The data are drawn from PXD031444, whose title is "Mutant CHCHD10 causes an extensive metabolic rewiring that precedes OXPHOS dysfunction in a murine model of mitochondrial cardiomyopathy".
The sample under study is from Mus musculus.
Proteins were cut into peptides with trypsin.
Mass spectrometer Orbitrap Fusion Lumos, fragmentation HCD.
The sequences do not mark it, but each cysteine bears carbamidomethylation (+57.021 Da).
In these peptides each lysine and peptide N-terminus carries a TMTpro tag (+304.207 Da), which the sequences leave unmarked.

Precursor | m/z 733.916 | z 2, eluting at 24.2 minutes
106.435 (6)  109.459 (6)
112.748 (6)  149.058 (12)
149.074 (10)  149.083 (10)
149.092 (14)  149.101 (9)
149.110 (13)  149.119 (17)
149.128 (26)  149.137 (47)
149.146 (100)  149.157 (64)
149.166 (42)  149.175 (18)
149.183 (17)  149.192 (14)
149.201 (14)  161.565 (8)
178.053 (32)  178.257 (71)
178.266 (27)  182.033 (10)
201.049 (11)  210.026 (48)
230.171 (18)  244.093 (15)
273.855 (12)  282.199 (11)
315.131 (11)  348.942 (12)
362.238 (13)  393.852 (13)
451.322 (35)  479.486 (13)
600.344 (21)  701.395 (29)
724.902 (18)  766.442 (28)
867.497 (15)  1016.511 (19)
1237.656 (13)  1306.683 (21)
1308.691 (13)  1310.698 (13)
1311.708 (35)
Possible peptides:
1) GTHTWEK - 0.90
Elemental formula: C54[13C]14H105N13[15N]4O18 | Theoretical neutral mass: 1465.8175 Da | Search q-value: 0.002 | Source protein: Ubiquinone biosynthesis O-methyltransferase, mitochondrial (Coq3, Q8BMS4) | Residues: 278-284 | Species: Mus musculus | Neutral mass: 1465.817 Da | Order not shown by the fragments: T2-H3, W5-E6
Annotation: 362.238 -> b1, 451.322 -> y1, 600.344 -> b3, 701.395 -> b4, 766.442 -> y3, 867.497 -> y4, 1016.511 -> b6